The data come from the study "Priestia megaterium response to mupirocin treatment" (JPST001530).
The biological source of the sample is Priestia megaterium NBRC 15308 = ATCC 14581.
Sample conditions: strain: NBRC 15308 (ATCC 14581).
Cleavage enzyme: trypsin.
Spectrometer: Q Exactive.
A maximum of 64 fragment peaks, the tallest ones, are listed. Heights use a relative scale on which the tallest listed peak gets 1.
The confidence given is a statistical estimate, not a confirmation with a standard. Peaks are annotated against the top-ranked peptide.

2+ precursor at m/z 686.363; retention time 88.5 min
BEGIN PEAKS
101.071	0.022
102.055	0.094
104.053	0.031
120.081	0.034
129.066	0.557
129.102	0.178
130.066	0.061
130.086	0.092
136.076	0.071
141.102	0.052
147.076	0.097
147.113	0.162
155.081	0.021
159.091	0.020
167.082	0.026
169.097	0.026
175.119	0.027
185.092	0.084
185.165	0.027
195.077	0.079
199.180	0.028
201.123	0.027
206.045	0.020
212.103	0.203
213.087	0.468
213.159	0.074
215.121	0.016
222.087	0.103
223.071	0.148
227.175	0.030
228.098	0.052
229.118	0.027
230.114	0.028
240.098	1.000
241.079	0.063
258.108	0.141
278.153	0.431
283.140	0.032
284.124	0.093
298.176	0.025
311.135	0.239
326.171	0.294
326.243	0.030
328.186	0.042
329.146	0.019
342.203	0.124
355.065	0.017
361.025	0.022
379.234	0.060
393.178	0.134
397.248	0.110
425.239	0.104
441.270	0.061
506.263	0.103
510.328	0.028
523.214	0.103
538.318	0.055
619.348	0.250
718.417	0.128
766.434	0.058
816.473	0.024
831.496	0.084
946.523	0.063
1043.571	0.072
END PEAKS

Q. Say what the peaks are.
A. 240.098: b2-H2O, 213.087: internal-PD, 278.153: y2, 326.171: internal-PDL, 619.348: y5, 311.135: b3-H2O, 129.102: y1-H2O, 147.113: y1, 258.108: b2, 393.178: y3, 718.417: y6, 342.203: internal-LLD, 425.239: internal-PDLV, 523.214: b5-H2O, 506.263: y4, 102.055: a1, 284.124: internal-APD, 130.086: y1-NH3, 185.092: internal-PD-CO, 831.496: y7, 213.159: internal-LV, 1043.571: y9, 241.079: b2-NH3, 946.523: y8, 441.270: internal-DLVL, 538.318: internal-PDLVL, 141.102: internal-AP-CO, 328.186: internal-DLV, 104.053: imm(M), 326.243: internal-LVL, 227.175: internal-LL, 199.180: internal-LL-CO, 230.114: a2, 201.123: internal-DL-CO, 229.118: internal-DL, 185.165: internal-LV-CO, 169.097: internal-AP, 101.071: imm(Q), 329.146: b3

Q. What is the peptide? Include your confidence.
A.
  EQAPDLVLLDMK, 99%

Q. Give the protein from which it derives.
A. Sporulation initiation phosphotransferase F (spo0F, A0A0B6AKN8), residues 44 to 55.

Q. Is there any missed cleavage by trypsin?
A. Missed sites: 0.

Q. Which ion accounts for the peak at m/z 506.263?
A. What appears at m/z 506.263 is y4, namely the last 4 residues (LDMK), charge 1+.

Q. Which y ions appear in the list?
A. y1, y2, y3, y4, y5, y6, y7, y8 and y9.